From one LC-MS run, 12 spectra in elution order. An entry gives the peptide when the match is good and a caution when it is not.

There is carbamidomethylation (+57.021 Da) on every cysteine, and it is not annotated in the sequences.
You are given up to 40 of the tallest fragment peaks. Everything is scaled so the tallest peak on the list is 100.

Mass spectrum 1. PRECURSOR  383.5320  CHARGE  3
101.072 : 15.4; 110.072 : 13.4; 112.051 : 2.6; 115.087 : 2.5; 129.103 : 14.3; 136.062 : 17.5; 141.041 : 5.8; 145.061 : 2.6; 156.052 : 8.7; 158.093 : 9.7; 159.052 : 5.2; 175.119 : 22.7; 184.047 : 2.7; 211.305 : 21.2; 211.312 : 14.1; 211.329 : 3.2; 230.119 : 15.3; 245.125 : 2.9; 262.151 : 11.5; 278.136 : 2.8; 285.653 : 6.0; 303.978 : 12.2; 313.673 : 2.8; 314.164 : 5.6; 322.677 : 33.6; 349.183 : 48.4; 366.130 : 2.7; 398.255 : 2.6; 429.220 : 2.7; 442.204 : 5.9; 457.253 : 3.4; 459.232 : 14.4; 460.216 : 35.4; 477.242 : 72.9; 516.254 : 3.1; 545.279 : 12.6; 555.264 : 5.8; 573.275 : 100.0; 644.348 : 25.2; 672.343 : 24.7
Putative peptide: SGR[Methyl]GGSGVQSSR, probability 75%
Matched peaks: 101.07 -> imm(Q) | 145.06 -> b2 | 158.09 -> b3++ | 175.12 -> y1 | 230.12 -> y4-H2O++ | 245.13 -> y2-NH3 | 262.15 -> y2 | 278.14 -> b7-H2O++ | 349.18 -> y3 | 429.22 -> b5 | 459.23 -> y4-H2O | 460.22 -> y4-NH3 | 477.24 -> y4 | 516.25 -> b6 | 545.28 -> a7 | 555.26 -> b7-H2O | 573.28 -> b7 | 644.35 -> a8 | 672.34 -> b8

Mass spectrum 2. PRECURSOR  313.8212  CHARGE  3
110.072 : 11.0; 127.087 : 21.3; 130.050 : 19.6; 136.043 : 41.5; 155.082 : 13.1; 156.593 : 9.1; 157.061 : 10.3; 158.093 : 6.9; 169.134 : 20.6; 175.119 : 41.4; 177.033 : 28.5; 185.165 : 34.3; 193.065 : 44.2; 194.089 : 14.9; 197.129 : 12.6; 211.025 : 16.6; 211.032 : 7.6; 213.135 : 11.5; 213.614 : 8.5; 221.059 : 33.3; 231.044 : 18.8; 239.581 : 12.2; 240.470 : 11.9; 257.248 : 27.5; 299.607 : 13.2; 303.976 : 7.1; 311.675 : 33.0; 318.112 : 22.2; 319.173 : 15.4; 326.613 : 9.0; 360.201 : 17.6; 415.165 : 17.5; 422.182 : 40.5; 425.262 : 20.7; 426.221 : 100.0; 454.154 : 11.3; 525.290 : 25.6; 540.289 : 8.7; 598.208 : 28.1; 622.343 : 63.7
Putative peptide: M[Dioxidation]GPPVGGHR, probability 90%
Matched peaks: 110.07 -> imm(H) | 127.09 -> internal GP-CO | 136.04 -> a1 | 155.08 -> internal GP | 156.59 -> y2++ | 158.09 -> y1-NH3 | 169.13 -> internal PV-CO | 175.12 -> y1 | 193.07 -> a2 | 197.13 -> internal PV | 213.61 -> y4++ | 221.06 -> b2 | 240.47 -> y7+++ | 311.68 -> y6++ | 318.11 -> b3 | 360.20 -> y7++ | 415.17 -> b4 | 426.22 -> y4 | 525.29 -> y5 | 622.34 -> y6

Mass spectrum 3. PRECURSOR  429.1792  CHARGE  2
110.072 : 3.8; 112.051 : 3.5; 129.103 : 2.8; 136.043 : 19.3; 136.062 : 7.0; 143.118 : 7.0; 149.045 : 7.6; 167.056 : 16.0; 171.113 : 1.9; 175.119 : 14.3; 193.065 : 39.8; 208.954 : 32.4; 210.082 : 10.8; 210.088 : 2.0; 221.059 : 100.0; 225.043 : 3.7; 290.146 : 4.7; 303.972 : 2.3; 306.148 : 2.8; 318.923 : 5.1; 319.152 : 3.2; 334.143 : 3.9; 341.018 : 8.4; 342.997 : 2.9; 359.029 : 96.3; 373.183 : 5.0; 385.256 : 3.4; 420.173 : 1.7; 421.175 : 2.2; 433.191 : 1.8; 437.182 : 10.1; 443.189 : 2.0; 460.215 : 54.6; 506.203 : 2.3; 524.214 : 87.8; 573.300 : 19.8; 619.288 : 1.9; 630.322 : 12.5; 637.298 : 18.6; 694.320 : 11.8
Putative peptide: M[Dioxidation]GLSM[Oxidation]DR, probability 90%
Matched peaks: 136.04 -> a1 | 143.12 -> internal GL-CO | 171.11 -> internal GL | 175.12 -> y1 | 193.07 -> a2 | 221.06 -> b2 | 290.15 -> y2 | 306.15 -> a3 | 319.15 -> y5++ | 334.14 -> b3 | 373.18 -> y3-CH4SO | 420.17 -> precursor-H2O++ | 421.18 -> b4 | 437.18 -> y3 | 460.22 -> y4-CH4SO | 506.20 -> y4-H2O | 524.21 -> y4 | 573.30 -> y5-CH4SO | 619.29 -> y5-H2O | 630.32 -> y6-CH4SO | 637.30 -> y5 | 694.32 -> y6

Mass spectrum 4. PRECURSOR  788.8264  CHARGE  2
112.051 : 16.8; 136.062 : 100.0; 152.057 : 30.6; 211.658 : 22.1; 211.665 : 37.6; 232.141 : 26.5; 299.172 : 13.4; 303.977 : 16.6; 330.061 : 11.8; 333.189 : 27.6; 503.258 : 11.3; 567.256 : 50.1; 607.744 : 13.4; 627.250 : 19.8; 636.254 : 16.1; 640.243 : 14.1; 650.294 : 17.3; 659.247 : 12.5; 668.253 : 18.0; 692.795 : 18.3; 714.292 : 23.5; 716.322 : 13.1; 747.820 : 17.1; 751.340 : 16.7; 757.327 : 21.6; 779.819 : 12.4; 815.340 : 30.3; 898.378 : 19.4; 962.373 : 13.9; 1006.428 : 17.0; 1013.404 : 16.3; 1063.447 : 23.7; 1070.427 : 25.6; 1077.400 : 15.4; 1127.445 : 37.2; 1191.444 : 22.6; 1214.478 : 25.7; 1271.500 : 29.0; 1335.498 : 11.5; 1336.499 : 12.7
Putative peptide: AGLGSGGDM[Oxidation]TM[Dioxidation]SMTGR, probability 45%; AGLGSGGDM[Oxidation]TMSM[Dioxidation]TGR, probability 45%
The doubt is over which residue is modified.
Matched peaks for the leading candidate: 232.14 -> y2 | 299.17 -> b4 | 333.19 -> y3 | 636.25 -> y13-CH4SO++ | 659.25 -> y13-H2O++ | 668.25 -> y13++ | 714.29 -> y6 | 779.82 -> precursor-H2O++ | 815.34 -> y7 | 898.38 -> y8-CH4SO | 962.37 -> y8 | 1013.40 -> y9-CH4SO | 1070.43 -> y10-CH4SO | 1077.40 -> y9 | 1127.45 -> y11-CH4SO | 1191.44 -> y11 | 1214.48 -> y12-CH4SO | 1271.50 -> y13-CH4SO | 1335.50 -> y13 | 1336.50 -> y13 isotope

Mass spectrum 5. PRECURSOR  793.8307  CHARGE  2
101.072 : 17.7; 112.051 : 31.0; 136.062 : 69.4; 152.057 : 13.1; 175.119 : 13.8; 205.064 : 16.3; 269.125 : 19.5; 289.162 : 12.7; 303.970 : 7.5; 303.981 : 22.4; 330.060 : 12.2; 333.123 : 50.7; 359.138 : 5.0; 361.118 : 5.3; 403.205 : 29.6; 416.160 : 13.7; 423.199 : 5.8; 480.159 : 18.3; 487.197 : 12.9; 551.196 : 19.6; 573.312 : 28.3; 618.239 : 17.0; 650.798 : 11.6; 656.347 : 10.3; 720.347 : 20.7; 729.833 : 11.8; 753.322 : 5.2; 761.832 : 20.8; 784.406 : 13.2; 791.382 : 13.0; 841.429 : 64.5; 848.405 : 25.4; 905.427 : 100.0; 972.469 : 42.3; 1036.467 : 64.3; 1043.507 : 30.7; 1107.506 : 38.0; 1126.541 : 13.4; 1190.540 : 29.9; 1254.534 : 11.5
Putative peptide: MGQM[Dioxidation]AMGGAM[Oxidation]GINNR, probability 75%; M[Dioxidation]GQMAMGGAM[Oxidation]GINNR, probability 15%
The doubt is over which residue is modified.
Matched peaks for the leading candidate: 101.07 -> imm(Q) | 175.12 -> y1 | 289.16 -> y2 | 333.12 -> internal GGAM[Oxidation] | 403.21 -> y3 | 480.16 -> b4 | 551.20 -> b5 | 573.31 -> y5 | 656.35 -> y6-CH4SO | 720.35 -> y6 | 761.83 -> precursor-CH4SO++ | 784.41 -> y8-CH4SO | 791.38 -> y7 | 841.43 -> y9-CH4SO | 848.41 -> y8 | 905.43 -> y9 | 972.47 -> y10-CH4SO | 1036.47 -> y10 | 1043.51 -> y11-CH4SO | 1107.51 -> y11

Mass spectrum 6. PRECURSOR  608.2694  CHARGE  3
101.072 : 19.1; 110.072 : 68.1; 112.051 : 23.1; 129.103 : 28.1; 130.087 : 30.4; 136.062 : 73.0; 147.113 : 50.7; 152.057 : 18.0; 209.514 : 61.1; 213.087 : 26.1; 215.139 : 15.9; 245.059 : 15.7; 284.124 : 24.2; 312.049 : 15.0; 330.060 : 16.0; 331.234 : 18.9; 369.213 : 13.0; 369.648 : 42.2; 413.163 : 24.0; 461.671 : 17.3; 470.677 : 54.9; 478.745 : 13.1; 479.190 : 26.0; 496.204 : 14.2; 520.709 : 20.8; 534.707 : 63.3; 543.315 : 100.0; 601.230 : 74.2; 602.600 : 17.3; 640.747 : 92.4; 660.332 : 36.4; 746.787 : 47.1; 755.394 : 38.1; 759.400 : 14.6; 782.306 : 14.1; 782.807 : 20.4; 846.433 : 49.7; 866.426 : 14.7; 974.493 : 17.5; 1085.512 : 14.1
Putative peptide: M[Oxidation]N[Ammonia-loss]GALDHSDQPDPDAIK, probability 70%
Matched peaks: 101.07 -> imm(Q) | 110.07 -> imm(H) | 129.10 -> y1-H2O | 130.09 -> y1-NH3 | 147.11 -> y1 | 213.09 -> internal PD | 245.06 -> b2 | 284.12 -> internal PDA | 331.23 -> y3 | 369.65 -> b7++ | 413.16 -> b8++ | 461.67 -> b9-H2O++ | 470.68 -> b9++ | 496.20 -> internal PDPDA | 534.71 -> b10++ | 543.32 -> y5 | 601.23 -> b6 | 602.60 -> precursor-NH3+++ | 640.75 -> b12++ | 746.79 -> b14++ | 755.39 -> y7 | 782.31 -> b15++ | 782.81 -> b15++ isotope | 866.43 -> y8-NH3 | 1085.51 -> y10

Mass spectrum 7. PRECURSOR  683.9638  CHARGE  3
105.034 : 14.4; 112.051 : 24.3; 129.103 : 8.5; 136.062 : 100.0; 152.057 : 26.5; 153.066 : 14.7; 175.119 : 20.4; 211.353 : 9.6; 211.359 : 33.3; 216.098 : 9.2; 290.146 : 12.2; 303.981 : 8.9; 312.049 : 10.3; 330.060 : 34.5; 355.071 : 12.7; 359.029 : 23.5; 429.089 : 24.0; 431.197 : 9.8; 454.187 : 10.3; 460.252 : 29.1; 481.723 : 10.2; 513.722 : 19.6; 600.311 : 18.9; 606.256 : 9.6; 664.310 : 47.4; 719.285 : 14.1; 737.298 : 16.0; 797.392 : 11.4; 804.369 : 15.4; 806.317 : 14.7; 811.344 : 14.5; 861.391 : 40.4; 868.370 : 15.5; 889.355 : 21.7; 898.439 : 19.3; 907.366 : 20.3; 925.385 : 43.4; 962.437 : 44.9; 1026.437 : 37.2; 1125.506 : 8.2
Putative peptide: LGGSM[Oxidation]SGMSTVTGGMGM[Dioxidation]GLDR, probability 50%; LGGSM[Oxidation]SGMSTVTGGM[Dioxidation]GMGLDR, probability 35%
The doubt is over which residue is modified.
Matched peaks for the leading candidate: 175.12 -> y1 | 216.10 -> internal TGG | 290.15 -> y2 | 460.25 -> y4 | 513.72 -> y10++ | 606.26 -> b7 | 719.29 -> b8-H2O | 737.30 -> b8 | 806.32 -> b9-H2O | 811.34 -> y7 | 868.37 -> y8 | 907.37 -> b10-H2O | 925.39 -> b10 | 1026.44 -> y10

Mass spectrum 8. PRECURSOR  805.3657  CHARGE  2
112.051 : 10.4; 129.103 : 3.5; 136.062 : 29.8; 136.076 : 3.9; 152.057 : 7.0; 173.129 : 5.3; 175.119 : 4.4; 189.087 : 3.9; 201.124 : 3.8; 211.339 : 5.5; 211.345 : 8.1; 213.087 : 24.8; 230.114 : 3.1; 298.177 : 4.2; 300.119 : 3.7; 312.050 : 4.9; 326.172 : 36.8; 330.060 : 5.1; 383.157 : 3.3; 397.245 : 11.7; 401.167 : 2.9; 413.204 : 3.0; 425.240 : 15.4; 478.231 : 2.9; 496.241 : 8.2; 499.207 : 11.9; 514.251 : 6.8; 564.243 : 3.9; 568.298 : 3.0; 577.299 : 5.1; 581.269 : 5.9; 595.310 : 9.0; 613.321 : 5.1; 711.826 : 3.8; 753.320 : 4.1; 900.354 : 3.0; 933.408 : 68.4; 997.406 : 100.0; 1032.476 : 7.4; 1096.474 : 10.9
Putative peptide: TSPDLVPM[Oxidation]GDW[Dioxidation]TSR, probability 85%
Matched peaks: 175.12 -> y1 | 189.09 -> b2 | 300.12 -> internal SPD | 326.17 -> internal PDL | 383.16 -> b4-H2O | 401.17 -> b4 | 413.20 -> internal SPDL | 425.24 -> internal PDLV | 496.24 -> b5-H2O | 499.21 -> y8++ | 514.25 -> b5 | 564.24 -> y4-NH3 | 581.27 -> y4 | 595.31 -> b6-H2O | 613.32 -> b6 | 753.32 -> y6 | 900.35 -> y7 | 933.41 -> y8-CH4SO | 997.41 -> y8 | 1032.48 -> y9-CH4SO | 1096.47 -> y9

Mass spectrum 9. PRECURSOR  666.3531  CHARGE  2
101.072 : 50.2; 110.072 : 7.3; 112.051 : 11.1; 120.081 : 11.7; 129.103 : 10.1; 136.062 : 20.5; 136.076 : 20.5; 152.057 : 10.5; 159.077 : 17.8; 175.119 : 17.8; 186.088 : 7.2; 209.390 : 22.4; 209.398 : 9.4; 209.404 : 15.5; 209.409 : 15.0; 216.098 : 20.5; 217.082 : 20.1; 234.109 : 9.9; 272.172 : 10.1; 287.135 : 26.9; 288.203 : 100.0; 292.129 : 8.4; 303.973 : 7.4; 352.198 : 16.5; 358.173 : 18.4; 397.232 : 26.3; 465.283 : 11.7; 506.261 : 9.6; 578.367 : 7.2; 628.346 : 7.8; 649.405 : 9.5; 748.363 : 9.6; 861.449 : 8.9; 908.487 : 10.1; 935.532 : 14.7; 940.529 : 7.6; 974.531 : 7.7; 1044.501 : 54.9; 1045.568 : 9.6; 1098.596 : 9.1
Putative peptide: TGQALLTHLYQS, probability 99%
Matched peaks: 101.07 -> imm(Q) | 110.07 -> imm(H) | 136.08 -> imm(Y) | 159.08 -> b2 | 216.10 -> y2-H2O | 217.08 -> y2-NH3 | 234.11 -> y2 | 287.14 -> b3 | 352.20 -> internal LTH | 358.17 -> b4 | 465.28 -> internal LLTH | 748.36 -> y6 | 861.45 -> y7 | 935.53 -> b9 | 974.53 -> y8 | 1045.57 -> y9 | 1098.60 -> b10

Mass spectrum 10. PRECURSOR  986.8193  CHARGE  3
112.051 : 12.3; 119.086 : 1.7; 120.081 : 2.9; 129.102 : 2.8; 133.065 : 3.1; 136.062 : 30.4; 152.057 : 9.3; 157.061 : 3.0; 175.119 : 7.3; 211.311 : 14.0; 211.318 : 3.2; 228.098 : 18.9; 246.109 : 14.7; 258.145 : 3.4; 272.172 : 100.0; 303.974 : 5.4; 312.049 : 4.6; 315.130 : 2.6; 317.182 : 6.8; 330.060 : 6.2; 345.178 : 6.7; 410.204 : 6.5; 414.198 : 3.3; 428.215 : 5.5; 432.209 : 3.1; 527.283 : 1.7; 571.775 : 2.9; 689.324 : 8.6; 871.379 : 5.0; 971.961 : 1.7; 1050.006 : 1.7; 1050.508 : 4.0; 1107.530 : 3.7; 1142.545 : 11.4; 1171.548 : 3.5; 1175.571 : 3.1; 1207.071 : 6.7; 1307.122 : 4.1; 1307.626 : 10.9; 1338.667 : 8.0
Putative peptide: SSAVSLAENGVM[Oxidation]AEEKPVPQLN[Deamidated]GSTGDPR at M+1, probability 85%
Matched peaks: 157.06 -> b2-H2O | 175.12 -> y1 | 228.10 -> b3-H2O | 246.11 -> b3 | 258.15 -> internal EK | 272.17 -> y2 | 315.13 -> internal AEN | 317.18 -> a4 | 345.18 -> b4 | 414.20 -> b5-H2O | 428.22 -> internal LAEN | 432.21 -> b5 | 527.28 -> b6-H2O | 571.78 -> y11++ | 689.32 -> y7 | 971.96 -> y18++ | 1050.01 -> y20++ | 1050.51 -> y20++ isotope | 1142.55 -> y11 | 1171.55 -> y22++ | 1207.07 -> b24++ | 1307.12 -> y25++ | 1307.63 -> y25++ isotope | 1338.67 -> y13

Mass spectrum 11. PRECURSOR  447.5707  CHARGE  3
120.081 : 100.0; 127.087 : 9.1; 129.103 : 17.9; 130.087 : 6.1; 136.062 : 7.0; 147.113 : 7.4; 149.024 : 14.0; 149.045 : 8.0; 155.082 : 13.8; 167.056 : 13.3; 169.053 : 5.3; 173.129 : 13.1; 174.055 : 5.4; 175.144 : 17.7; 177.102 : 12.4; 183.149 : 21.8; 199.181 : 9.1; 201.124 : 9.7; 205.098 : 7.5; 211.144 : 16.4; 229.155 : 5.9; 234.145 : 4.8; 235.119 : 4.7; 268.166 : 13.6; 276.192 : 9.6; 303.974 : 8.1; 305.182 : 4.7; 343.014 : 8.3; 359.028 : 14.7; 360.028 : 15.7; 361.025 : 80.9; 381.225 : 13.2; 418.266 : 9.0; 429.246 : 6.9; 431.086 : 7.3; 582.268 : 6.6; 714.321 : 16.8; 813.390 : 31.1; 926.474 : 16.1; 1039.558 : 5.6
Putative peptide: FGPLIVDW[Dioxidation]PHK, probability 90%
Matched peaks: 120.08 -> imm(F) | 129.10 -> y1-H2O | 130.09 -> y1-NH3 | 147.11 -> y1 | 177.10 -> a2 | 205.10 -> b2 | 268.17 -> internal GPL | 381.23 -> y3 | 582.27 -> y4-NH3 | 714.32 -> y5 | 813.39 -> y6 | 926.47 -> y7 | 1039.56 -> y8

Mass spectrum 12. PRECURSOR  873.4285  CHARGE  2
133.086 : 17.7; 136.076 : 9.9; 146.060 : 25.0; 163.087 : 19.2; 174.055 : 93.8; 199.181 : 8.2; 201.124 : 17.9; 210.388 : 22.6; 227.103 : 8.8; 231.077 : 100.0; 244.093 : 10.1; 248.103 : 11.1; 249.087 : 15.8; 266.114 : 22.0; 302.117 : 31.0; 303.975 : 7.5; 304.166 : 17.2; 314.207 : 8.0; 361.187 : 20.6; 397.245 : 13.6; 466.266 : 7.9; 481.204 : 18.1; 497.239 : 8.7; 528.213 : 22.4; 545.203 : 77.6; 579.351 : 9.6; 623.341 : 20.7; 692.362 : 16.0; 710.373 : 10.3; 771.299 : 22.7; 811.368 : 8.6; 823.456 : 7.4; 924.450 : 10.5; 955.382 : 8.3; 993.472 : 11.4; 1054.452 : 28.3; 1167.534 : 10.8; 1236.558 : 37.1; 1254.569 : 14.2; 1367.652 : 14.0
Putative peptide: GADP[Oxidation]GMPEPSVLSLLW[Trp->Kynurenin]G, probability 45%; GADPGM[Oxidation]PEPSVLSLLW[Trp->Kynurenin]G, probability 40%
The doubt is over which residue is modified.
Matched peaks for the leading candidate: 244.09 -> b3 | 248.10 -> y2-H2O | 266.11 -> y2 | 302.12 -> internal P[Oxidation]GM | 314.21 -> internal LSL | 361.19 -> y3-H2O | 397.25 -> internal PSVL | 528.21 -> internal P[Oxidation]GMPE | 545.20 -> b6 | 623.34 -> internal PEPSVL | 771.30 -> b8 | 955.38 -> b10 | 1054.45 -> b11 | 1167.53 -> b12 | 1236.56 -> b13-H2O | 1254.57 -> b13 | 1367.65 -> b14

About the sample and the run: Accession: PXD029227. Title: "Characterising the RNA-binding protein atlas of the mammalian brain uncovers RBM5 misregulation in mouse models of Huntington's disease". The sample comes from Mus musculus. Conditions of this sample: material: brain hemisphere dissociated cells; genotype: wild type (R6/2 littermate); treatment: UV cross-linked (254 nm); extract: oligo(dT) pull-down of RNA-bound peptides; method: Q Exactive HF, C18 nanoLC, DDA. Digest: trypsin. The experiment used HCD for fragmentation.